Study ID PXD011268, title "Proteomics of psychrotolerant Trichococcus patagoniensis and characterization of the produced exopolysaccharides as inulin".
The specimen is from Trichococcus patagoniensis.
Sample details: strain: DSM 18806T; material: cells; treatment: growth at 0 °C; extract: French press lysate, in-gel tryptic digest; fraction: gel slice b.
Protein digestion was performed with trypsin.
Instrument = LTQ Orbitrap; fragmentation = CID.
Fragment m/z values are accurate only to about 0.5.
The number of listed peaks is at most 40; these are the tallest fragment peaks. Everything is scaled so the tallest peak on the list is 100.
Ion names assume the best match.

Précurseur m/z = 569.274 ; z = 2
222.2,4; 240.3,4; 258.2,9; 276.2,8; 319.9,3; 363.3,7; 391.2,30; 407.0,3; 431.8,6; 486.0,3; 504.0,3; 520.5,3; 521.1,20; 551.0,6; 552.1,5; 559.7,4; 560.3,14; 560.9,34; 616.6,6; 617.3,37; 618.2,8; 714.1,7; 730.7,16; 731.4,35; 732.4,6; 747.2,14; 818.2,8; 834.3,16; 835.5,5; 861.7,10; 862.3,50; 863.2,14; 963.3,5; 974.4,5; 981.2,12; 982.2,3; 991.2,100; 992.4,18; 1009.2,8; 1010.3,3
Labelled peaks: [(991.2, "b8"), (862.3, "b7"), (617.3, "b5"), (731.4, "b6"), (391.2, "b3"), (521.1, "y4"), (992.4, "b8 13C"), (834.3, "a7"), (560.3, "precursor-H2O++"), (863.2, "b7 13C"), (747.2, "y6"), (981.2, "y8"), (258.2, "y2-H2O"), (818.2, "y7"), (276.2, "y2"), (618.2, "b5 13C"), (363.3, "a3"), (714.1, "b6-NH3"), (732.4, "b6 13C"), (974.4, "b8-NH3"), (319.9, "b2"), (407.0, "y3"), (982.2, "y8 13C"), (504.0, "y4-NH3")]
Proposed peptides:
- RYAPENMEK | 0.99
Monoisotopic mass: 1136.5284 Da
Cleavages seen: 7 of 8
Protein's organism: Trichococcus patagoniensis
Measured neutral mass: 1136.533 Da
Stretches of unproven order: P4-E5